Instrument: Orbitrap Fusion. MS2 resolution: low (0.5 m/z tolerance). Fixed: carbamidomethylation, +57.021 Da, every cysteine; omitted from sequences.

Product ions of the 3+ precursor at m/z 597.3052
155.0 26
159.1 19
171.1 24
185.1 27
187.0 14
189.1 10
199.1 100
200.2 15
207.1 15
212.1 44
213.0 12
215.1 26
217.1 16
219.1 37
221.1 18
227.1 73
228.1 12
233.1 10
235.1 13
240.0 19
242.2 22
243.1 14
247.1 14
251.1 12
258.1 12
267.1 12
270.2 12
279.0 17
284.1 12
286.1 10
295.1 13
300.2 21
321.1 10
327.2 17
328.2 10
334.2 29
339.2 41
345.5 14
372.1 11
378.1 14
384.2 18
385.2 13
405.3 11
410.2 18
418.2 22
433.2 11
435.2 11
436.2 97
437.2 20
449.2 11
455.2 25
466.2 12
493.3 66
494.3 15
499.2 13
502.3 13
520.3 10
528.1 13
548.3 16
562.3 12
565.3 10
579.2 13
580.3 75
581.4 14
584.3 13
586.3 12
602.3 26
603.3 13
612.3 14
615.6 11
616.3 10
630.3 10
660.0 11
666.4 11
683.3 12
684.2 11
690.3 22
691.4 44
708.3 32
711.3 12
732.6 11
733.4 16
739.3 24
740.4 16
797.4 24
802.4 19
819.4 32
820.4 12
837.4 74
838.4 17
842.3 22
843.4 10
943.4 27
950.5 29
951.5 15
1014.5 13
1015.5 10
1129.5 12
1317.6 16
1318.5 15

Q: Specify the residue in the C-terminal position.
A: K, lysine.

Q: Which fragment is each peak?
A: 155.0 y1 +K(+8); 212.1 y2 +G; 327.2 y3 +D; 384.2 y4 +G; 455.2 y5 +A; 602.3 y6 +F; 739.3 y7 +H; 943.4 y9 +GF; 1014.5 y10 +A; 339.2 y10 3+; 1129.5 y11 +D; 565.3 y11 2+; 1317.6 y13 +ST; 227.1 b2 +LL; 732.6 b14 2+; 584.3 y6-H2O; 199.1 a2; 603.3 y6 iso1; 1015.5 y10 iso1; 1318.5 y13 iso1

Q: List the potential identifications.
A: LLVFSTDAGFHFAGDGK(+8)
Est. probability: 0.99

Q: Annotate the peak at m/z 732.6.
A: Ion: b14 2+. m/z: 732.6. Corresponds to the first 14 residues (LLVFSTDAGFHFAG), charge 2+.

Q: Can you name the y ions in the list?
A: y1, y2, y3, y4, y5, y6, y7, y9, y10, y11 and y13.

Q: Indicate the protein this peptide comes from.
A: Integrin beta-1 (ITGB1, P05556), residues 273 to 289.